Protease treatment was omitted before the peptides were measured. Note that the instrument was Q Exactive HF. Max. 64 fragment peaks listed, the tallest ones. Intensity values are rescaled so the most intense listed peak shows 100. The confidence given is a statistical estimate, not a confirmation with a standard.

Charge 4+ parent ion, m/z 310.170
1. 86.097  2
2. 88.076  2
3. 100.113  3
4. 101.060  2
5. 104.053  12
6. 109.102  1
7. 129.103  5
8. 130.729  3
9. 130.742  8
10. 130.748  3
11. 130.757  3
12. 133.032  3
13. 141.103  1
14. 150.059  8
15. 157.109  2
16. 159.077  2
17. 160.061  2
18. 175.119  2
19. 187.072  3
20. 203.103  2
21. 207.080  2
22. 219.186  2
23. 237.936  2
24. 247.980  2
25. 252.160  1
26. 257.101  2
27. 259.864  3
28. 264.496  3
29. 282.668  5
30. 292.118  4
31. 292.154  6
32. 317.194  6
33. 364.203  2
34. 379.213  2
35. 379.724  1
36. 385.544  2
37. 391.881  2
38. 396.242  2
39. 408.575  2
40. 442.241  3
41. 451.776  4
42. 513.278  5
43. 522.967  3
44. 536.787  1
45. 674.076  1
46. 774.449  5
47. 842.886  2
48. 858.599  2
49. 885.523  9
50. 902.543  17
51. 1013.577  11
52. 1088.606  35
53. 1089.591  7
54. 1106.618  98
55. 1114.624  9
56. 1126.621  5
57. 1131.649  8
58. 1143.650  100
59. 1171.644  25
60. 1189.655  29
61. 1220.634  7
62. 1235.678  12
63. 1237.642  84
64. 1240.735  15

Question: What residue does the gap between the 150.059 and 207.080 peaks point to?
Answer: Taking the difference yields 57.021, in agreement with glycine (G), residue mass 57.021.

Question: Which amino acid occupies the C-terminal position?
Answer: M = methionine.

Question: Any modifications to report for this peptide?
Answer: No.

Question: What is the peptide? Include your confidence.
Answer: RRFRASKEGM (prob. 99%)

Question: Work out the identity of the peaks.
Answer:
* 1088.61 = b9
* 902.54 = b7
* 104.05 = imm M
* 1013.58 = b8-H2O
* 885.52 = b7-NH3
* 150.06 = y1
* 774.45 = b6
* 451.78 = b7++
* 157.11 = b2++
* 207.08 = y2
* 379.21 = b6-NH3++

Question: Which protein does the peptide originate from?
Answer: 5'-3' exoribonuclease 2 (XRN2, Q9H0D6), residues 117 to 126.

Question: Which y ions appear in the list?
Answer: y1 and y2.

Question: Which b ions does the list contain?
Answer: b2, b6, b7 and b9.